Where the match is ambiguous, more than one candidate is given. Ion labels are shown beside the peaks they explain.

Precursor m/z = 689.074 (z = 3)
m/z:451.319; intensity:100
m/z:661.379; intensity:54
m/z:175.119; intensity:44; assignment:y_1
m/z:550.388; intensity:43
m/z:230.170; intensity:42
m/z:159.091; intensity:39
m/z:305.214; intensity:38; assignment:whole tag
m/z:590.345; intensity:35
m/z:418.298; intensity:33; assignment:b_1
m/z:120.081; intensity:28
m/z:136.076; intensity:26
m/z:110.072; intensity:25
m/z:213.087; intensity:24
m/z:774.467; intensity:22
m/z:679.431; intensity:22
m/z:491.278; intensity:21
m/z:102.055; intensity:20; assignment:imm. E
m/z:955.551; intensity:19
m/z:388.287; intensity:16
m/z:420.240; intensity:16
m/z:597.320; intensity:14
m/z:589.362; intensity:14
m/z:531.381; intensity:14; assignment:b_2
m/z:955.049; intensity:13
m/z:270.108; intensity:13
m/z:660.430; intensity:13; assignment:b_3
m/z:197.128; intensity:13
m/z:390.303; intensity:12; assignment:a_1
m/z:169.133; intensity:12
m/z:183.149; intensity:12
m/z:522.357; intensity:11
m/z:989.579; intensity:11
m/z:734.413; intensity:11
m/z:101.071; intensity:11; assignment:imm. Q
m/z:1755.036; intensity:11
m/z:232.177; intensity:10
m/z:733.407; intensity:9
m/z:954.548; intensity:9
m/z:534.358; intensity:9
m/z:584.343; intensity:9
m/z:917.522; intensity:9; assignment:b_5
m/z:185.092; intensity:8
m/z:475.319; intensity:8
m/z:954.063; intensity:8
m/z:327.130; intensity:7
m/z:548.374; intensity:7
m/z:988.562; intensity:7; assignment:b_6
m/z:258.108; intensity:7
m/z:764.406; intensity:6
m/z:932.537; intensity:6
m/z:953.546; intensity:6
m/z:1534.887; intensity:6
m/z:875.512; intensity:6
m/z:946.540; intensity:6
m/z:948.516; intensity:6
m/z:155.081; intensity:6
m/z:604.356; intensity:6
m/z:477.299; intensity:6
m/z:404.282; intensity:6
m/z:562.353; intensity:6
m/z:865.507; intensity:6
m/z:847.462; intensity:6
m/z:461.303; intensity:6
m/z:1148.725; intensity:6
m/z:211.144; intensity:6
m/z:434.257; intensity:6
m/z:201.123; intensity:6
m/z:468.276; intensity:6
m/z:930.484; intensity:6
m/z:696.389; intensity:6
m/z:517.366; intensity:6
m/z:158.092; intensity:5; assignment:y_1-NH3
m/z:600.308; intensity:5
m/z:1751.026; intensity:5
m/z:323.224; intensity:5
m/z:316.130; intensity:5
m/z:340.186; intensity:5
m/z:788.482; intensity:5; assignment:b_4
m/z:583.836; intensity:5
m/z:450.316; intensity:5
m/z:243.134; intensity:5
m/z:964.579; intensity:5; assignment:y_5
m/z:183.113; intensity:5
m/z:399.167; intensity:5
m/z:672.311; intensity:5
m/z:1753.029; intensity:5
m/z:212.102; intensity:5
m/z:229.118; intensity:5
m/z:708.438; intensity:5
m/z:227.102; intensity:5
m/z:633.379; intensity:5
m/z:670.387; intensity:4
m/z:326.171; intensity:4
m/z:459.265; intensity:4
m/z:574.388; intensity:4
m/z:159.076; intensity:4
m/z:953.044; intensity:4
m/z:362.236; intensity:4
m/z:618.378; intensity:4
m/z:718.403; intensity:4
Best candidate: (+304.21)-LIEQEAIELK(+304.21)DR
Posterior probability: 0.90
Modifications: a TMTpro tag on the N-terminus and a TMTpro tag on K10
Chemical formula: C79[13C]14H159N19[15N]4O28
Share of listed intensity explained: 17%
Neutral mass: 2064.200 Da
Stretches of unproven order: E8-D11

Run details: The specimen is from Arabidopsis thaliana. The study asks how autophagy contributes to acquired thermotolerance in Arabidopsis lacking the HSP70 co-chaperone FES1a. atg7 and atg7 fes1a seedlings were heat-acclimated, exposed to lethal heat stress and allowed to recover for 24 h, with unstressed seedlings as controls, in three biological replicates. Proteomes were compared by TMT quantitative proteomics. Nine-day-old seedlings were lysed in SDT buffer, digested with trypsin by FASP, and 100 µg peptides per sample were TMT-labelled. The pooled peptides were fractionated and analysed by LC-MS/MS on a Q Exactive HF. The sample: material: seedlings; medium: MS solid medium. Digested with trypsin. Fragmentation by HCD; spectra measured on Q Exactive HF.